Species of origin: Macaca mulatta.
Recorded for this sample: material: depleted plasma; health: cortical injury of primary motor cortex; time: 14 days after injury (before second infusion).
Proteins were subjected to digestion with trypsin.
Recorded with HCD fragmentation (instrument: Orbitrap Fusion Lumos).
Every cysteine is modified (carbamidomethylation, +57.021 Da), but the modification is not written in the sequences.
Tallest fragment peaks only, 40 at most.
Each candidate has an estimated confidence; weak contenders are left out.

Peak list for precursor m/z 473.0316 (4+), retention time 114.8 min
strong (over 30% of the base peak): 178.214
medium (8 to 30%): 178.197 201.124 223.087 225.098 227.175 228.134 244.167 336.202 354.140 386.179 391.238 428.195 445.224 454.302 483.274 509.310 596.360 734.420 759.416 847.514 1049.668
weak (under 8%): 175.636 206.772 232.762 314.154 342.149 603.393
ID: VVHFIYIAVLSQKFPK (0.99)
Modifications: none
Formula: C94H145N21O20
Theoretical neutral mass: 1888.0975 Da
Mass error: -0.1 ppm
Share of listed intensity explained: 28%
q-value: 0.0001
Neutral mass: 1888.097 Da
Order taken from the database: V1-H3, A8-V9, S11-K13, P15-K16
Fragment ions: b5 (596.360); y6 (734.420); y7 (847.514); b4 (483.274); y9(2+) (509.310); y3 (391.238); y2 (244.167); b6 (759.416); b3 (336.202)